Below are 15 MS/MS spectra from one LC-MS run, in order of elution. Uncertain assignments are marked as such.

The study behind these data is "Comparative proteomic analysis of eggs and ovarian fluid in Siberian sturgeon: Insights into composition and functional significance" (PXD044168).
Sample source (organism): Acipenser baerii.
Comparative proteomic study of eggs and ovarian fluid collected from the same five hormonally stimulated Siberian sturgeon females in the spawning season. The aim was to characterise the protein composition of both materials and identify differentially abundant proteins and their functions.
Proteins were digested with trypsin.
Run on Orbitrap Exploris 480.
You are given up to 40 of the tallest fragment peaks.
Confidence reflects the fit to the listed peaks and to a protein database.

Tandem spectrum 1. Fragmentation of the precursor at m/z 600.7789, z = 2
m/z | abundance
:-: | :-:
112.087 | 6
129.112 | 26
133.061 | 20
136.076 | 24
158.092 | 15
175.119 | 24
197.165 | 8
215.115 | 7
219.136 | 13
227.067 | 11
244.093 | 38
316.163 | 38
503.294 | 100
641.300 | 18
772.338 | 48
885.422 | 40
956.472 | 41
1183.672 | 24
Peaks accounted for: 112.087 immonium R-NH3, 129.112 immonium R, 158.092 y1-NH3+, 175.119 y1+, 227.067 b2-NH3+, 244.093 b2+, 641.300 y5+, 772.338 y6+, 885.422 y7+, 956.472 y8+
Proposed peptide: DQALMEEHAR with an M+1 precursor - high
Formula: C48H78N16O18S | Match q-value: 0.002 | From protein: Alpha-actinin-1 (EOD39_22066, A0A444UQY4)

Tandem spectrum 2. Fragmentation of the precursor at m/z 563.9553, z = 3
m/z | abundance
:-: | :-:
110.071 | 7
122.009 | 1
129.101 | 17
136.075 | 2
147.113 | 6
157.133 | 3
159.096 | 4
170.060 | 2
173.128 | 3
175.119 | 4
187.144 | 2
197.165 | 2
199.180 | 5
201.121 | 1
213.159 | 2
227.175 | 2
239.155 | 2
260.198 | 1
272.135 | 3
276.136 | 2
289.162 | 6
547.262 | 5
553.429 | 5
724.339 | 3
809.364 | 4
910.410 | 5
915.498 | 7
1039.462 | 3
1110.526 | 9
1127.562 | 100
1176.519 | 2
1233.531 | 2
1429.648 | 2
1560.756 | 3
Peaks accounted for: 110.071 immonium H, 129.101 y1-H2O+, 147.113 y1+, 260.198 y2+, 724.339 y14++, 809.364 y8+, 910.410 y9+, 1039.462 y10+, 1176.519 y11+, 1233.531 y12+, 1429.648 b14+, 1560.756 y15+
Proposed peptide: KITLGHETGSGAQC(mmts)LK with an M+1 precursor - high
Formula: C70H121N21O23S2 | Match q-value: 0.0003

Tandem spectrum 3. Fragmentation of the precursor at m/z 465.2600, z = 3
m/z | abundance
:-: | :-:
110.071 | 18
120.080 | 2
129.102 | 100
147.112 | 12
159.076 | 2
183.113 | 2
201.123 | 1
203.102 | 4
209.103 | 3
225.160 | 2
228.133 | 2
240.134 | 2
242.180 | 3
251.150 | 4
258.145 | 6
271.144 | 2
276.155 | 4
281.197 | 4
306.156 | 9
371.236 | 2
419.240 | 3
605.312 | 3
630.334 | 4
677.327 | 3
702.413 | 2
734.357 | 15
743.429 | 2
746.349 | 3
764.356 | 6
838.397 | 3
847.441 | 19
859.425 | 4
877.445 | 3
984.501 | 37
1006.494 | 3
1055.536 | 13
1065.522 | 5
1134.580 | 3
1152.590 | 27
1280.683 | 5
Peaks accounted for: 110.071 immonium H, 129.102 y1-H2O+, 147.112 y1+, 183.113 int. SL-H2O, 201.123 int. SL, 209.103 int. AH, 225.160 b2-NH3+, 251.150 int. HI, 258.145 y2-H2O+, 276.155 y2+, 306.156 int. PAH, 419.240 int. PAHI, 605.312 y5+, 677.327 int. PAHIEE, 734.357 y6+, 847.441 y7+, 984.501 y8+, 1055.536 y9+, 1134.580 y10-H2O+, 1152.590 y10+, 1280.683 y11+
Proposed peptide: LKPAHIEESLEK - high
Formula: C62H104N16O20 | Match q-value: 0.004 | Termini: one end was not made by the enzyme

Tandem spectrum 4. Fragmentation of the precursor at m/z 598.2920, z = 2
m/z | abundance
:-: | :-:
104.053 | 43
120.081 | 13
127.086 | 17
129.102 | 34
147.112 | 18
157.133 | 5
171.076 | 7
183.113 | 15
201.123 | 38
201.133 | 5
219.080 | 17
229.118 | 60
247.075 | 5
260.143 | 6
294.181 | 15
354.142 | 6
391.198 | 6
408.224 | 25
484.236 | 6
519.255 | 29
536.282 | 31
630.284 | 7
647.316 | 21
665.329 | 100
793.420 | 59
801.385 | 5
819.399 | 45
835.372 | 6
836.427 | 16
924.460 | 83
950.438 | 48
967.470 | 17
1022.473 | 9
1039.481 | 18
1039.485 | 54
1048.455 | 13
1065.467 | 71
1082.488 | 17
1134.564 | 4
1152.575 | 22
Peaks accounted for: 104.053 immonium M, 120.081 immonium F, 129.102 y1-H2O+, 147.112 y1+, 201.123 a2+, 219.080 int. DM-CO, 229.118 b2+, 247.075 int. DM, 294.181 y2+, 391.198 y3-NH3+, 408.224 y3+, 484.236 y7++, 519.255 y4-NH3+, 536.282 y4+, 647.316 y5-H2O+, 665.329 y5+, 819.399 y6-NH3+, 836.427 y6+, 950.438 y7-NH3+, 967.470 y7+, 1065.467 y8-NH3+, 1082.488 y8+
Proposed peptide: IDMK(carb)EQNFK - fairly high
Formula: C51H82N14O17S | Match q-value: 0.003

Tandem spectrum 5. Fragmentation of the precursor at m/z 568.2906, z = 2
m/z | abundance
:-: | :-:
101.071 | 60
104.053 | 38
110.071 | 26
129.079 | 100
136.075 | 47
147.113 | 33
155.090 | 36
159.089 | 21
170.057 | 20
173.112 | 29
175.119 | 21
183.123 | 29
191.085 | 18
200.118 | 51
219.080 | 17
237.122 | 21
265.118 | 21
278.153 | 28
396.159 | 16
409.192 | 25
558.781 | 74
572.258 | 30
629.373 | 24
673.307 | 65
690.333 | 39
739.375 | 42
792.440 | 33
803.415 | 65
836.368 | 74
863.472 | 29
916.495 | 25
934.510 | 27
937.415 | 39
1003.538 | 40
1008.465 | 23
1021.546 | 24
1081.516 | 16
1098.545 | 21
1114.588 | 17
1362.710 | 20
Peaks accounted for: 104.053 immonium M, 147.113 y1+, 191.085 a2+, 219.080 b2+, 558.781 precursor-H2O++, 673.307 y6-NH3+, 690.333 y6+, 803.415 y7+, 916.495 y8+, 1003.538 y9+
Proposed peptide: MSIIEEEGVK with an M+1 precursor - high
Formula: C48H83N11O18S | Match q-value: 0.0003

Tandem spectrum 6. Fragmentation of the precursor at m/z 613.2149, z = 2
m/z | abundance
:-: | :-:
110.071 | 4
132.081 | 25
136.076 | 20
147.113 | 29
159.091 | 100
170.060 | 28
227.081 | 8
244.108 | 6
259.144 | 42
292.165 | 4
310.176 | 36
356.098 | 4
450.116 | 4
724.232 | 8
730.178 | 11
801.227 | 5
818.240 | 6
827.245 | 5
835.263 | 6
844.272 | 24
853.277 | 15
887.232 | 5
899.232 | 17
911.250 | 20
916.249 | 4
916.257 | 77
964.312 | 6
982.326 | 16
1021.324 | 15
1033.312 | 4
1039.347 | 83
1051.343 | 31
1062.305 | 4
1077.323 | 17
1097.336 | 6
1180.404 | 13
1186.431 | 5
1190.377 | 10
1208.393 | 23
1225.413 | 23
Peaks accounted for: 136.076 immonium Y, 147.113 y1+, 159.091 immonium W, 244.108 b2+, 292.165 y2-H2O+, 310.176 y2+, 853.277 y6+, 899.232 b7-NH3+, 916.257 b7+, 964.312 y7-H2O+, 982.326 y7+, 1039.347 y8+
Proposed peptide: WGEEC(mmts)QDYK + a sodium ion in place of a proton (+21.982 Da) (site open) - fairly high

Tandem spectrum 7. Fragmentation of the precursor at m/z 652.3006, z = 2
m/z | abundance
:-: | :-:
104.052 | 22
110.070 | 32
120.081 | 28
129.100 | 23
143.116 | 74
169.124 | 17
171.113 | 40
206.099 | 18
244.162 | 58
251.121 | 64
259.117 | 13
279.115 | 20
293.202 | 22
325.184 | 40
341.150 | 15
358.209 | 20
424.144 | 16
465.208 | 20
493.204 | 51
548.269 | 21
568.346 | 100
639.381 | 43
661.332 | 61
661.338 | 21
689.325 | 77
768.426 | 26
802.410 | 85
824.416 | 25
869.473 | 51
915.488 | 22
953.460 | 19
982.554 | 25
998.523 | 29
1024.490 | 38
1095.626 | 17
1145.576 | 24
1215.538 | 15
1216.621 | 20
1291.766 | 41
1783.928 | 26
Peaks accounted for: 104.052 immonium M, 120.081 immonium F, 251.121 a2+, 279.115 b2+, 548.269 y5+, 824.416 y7+, 953.460 y8+, 1024.490 y9+
Proposed peptide: MFAEYLSNEAK with an M+1 precursor - medium

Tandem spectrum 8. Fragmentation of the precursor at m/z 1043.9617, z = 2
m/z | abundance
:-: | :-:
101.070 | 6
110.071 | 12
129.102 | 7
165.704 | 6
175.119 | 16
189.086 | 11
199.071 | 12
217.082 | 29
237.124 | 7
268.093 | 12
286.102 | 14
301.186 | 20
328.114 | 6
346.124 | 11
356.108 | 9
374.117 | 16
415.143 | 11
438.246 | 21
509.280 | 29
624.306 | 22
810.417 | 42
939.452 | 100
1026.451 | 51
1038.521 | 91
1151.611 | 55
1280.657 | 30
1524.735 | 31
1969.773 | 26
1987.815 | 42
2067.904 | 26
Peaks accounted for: 110.071 immonium H, 129.102 y1-H2O+, 189.086 a2+, 199.071 b2-H2O+, 217.082 b2+, 286.102 b3-H2O+, 301.186 y3+, 328.114 int. SEE-H2O, 346.124 int. SEE, 356.108 int. EED-H2O, 374.117 int. EED, 415.143 b4-H2O+, 438.246 y4+, 509.280 y5+, 624.306 y6+, 810.417 y8+, 939.452 y9+, 1038.521 y10+, 1151.611 y11+, 1280.657 y12+, 1524.735 y14+
Proposed peptide: DTSEEDEELVESVDAHGPK with an M+1 precursor - high
Formula: C85H132N22O39 | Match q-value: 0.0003

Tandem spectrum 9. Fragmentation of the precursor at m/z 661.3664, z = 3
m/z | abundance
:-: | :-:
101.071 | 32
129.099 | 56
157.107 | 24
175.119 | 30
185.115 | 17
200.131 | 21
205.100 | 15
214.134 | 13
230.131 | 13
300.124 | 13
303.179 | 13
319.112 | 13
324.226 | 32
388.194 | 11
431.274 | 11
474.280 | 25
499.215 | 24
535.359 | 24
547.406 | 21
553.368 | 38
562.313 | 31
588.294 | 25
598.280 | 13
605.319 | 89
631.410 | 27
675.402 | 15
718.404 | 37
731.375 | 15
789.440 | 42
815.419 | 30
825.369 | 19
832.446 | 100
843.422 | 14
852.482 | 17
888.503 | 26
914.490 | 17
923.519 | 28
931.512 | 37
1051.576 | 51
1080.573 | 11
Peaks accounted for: 101.071 immonium Q, 157.107 y1-H2O+, 175.119 y1+, 303.179 y2+, 324.226 int. PLL, 474.280 y3+, 499.215 int. PDSAQ, 535.359 b5-H2O+, 553.368 b5+, 588.294 y4-NH3+, 598.280 int. PDSAQV, 605.319 y4+, 718.404 y5+, 815.419 y6-NH3+, 832.446 y6+, 852.482 b8+, 914.490 y7-NH3+, 923.519 b9+, 931.512 y7+, 1051.576 b10+
Proposed peptide: KTPLLPDSAQVNIMK(carb)QR - low or KTPILPDSAQVNIMK(carb)QR - low

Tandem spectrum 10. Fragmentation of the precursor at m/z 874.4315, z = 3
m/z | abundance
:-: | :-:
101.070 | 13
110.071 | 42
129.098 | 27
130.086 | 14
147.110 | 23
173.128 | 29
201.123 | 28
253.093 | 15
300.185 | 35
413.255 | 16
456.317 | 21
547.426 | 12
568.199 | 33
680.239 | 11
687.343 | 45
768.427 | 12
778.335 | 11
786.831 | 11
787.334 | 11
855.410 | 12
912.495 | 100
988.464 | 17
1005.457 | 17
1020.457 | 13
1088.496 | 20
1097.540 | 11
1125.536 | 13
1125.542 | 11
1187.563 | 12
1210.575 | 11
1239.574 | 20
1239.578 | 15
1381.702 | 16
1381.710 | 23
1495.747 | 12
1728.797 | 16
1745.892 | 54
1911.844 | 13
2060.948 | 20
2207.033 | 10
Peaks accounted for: 101.070 immonium Q, 110.071 immonium H, 130.086 y1-NH3+, 147.110 y1+, 173.128 a2+, 201.123 b2+, 687.343 y5+, 768.427 b7+, 912.495 y7+, 988.464 b9+, 1097.540 a10+, 1125.536 b10+, 1210.575 y21++, 1239.578 b11+, 1381.710 y12+, 1495.747 y13+, 2060.948 y18+
Proposed peptide: SIVLFHAC(mmts)AHNPTGVDPKPEQWK with an M+1 precursor - fairly high
Formula: C118H178N32O32S2 | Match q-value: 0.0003

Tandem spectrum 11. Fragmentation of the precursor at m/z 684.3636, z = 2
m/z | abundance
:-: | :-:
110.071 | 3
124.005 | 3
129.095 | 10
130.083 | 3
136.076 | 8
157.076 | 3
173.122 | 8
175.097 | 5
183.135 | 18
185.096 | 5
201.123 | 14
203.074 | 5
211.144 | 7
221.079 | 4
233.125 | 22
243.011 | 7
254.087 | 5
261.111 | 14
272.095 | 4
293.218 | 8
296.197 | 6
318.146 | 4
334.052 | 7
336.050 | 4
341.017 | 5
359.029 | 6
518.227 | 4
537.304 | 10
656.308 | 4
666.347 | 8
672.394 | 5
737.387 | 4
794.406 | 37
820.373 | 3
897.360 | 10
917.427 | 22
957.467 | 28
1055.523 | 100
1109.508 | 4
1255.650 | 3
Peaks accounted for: 136.076 immonium Y, 201.123 b2+, 296.197 b3-H2O+, 318.146 int. PYG, 518.227 int. PYGAE, 537.304 y5+, 666.347 y6+, 737.387 y7+, 794.406 y8+, 957.467 y9+
Proposed peptide: ISIPYGAEGGYLK - high
Formula: C64H98N14O19 | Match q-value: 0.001 | From protein: Zona pellucida AX (ZPAX, A0A1S6PDB2) | Termini: one end was not made by the enzyme

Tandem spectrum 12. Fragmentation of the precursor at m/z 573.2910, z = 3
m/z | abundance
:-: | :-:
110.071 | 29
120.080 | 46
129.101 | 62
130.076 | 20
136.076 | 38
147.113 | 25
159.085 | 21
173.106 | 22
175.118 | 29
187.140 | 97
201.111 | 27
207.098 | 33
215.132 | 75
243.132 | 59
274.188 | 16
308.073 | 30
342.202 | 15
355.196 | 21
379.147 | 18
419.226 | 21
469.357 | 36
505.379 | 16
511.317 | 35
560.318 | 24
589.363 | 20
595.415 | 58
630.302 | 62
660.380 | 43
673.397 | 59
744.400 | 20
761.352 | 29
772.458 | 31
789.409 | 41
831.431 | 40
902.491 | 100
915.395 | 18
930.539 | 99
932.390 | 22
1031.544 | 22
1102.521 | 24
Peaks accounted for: 110.071 immonium H, 120.080 immonium F, 129.101 y1-H2O+, 147.113 y1+, 355.196 b4+, 630.302 y6+, 761.352 y7+, 915.395 y9-NH3+, 932.390 y9+, 1102.521 y11+
Proposed peptide: TPVGFIGLGNMGSHMAK with an M+1 precursor - fairly high
Formula: C75H121N21O21S2 | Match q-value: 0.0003

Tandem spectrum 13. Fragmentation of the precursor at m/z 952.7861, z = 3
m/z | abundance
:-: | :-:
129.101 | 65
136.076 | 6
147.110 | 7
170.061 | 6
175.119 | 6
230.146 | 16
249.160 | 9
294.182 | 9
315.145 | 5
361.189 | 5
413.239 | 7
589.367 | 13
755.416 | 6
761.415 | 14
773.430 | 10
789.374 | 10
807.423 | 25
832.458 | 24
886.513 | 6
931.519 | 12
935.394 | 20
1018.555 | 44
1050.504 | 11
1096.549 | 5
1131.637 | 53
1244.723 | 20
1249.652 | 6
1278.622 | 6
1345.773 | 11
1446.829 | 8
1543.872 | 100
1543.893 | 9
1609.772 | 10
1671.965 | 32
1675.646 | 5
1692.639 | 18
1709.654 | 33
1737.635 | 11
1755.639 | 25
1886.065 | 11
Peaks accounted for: 136.076 immonium Y, 175.119 y1+, 249.160 a2+, 789.374 b14++, 807.423 y6+, 1050.504 y8+, 1278.622 y10+
Proposed peptide: YIDPTSKEEENASLDLNEPLYMQR with an M+1 precursor - low

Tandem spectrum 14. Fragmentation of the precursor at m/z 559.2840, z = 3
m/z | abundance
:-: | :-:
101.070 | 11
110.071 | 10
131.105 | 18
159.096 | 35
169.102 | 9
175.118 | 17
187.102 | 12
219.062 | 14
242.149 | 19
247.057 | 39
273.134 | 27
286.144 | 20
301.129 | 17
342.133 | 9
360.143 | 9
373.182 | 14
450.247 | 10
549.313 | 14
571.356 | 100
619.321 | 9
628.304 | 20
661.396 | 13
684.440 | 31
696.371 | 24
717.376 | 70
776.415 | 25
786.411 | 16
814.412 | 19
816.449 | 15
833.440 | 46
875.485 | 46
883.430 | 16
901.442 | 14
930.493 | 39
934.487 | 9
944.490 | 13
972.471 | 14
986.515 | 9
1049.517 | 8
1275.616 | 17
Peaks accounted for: 110.071 immonium H, 175.118 y1+, 286.144 b3+, 450.247 y4+, 549.313 y5+, 696.371 y6+, 833.440 y7+, 934.487 y8+, 1049.517 y9+, 1275.616 y11+
Proposed peptide: DGLLPEDTHFVGFAR with an M+2 precursor - high
Formula: C76H112N20O23 | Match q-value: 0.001 | From protein: Glucose-6-phosphate 1-dehydrogenase (G6PD, Q76BD6)

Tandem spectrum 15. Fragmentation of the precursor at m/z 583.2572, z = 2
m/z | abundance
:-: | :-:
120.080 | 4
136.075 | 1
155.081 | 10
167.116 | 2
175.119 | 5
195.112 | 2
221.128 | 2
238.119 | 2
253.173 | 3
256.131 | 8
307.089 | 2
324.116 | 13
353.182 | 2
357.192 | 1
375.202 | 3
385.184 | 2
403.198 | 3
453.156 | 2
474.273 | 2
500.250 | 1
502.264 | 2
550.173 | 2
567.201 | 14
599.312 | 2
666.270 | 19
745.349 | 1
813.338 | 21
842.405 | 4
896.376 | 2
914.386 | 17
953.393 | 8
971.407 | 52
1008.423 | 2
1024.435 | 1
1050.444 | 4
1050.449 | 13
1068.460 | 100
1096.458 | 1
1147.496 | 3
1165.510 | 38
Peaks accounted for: 120.080 immonium F, 155.081 int. PG, 167.116 a2+, 175.119 y1+, 195.112 b2+, 238.119 int. PGT-H2O, 256.131 int. PGT, 307.089 y2-NH3+, 324.116 y2+, 353.182 b4+, 403.198 int. PGTF, 453.156 y3+, 500.250 b5+, 502.264 int. PGTFV, 550.173 y4-NH3+, 567.201 y4+, 666.270 y5+, 813.338 y6+, 842.405 b8+, 896.376 y7-H2O+, 914.386 y7+, 953.393 y8-H2O+, 971.407 y8+, 1050.449 y9-H2O+, 1068.460 y9+, 1165.510 precursor+
Proposed peptide: PPGTFVNEC(mmts)R - high
Formula: C49H76N14O15S2 | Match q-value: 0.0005 | From protein: ZP-domain containing protein Ig-like domain-containing protein (AOXY_G4408, A0AAD8LT28) | Termini: one end was not made by the enzyme